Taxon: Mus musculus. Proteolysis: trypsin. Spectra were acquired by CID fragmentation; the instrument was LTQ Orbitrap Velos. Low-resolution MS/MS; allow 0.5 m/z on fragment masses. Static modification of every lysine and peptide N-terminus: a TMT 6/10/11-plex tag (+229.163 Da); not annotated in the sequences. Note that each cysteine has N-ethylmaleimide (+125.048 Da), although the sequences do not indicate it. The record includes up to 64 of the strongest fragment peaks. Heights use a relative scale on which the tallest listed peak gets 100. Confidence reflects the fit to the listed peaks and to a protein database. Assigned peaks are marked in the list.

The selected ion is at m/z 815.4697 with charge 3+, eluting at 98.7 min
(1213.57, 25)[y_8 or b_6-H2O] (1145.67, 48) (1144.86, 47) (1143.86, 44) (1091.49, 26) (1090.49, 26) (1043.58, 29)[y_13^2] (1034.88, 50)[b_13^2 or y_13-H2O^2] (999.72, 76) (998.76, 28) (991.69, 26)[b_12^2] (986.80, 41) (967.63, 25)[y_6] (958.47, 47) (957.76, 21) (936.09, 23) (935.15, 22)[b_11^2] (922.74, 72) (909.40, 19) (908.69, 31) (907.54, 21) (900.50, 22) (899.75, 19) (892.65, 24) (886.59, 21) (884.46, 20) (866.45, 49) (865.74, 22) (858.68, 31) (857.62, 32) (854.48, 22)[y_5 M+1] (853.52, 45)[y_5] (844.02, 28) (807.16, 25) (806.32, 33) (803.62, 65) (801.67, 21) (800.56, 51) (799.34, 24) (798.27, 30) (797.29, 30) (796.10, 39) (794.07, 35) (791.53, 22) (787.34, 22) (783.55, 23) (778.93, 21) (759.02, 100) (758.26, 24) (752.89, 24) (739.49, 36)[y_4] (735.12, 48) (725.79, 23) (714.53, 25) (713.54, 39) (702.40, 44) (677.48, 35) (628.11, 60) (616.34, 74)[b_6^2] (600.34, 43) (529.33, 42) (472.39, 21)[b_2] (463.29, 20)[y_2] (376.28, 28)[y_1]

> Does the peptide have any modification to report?
No, none.

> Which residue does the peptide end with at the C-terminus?
The residue is lysine (K).

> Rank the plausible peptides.
* EITWKDFVNNYLSK (0.99)

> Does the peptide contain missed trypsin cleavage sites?
The count is 1, after K5.

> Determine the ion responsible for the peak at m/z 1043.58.
Ion: y_13^2. m/z: 1043.58. Corresponds to the last 13 residues (ITWKDFVNNYLSK), charge 2+.

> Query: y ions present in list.
y1, y2, y4, y5, y6 and y13.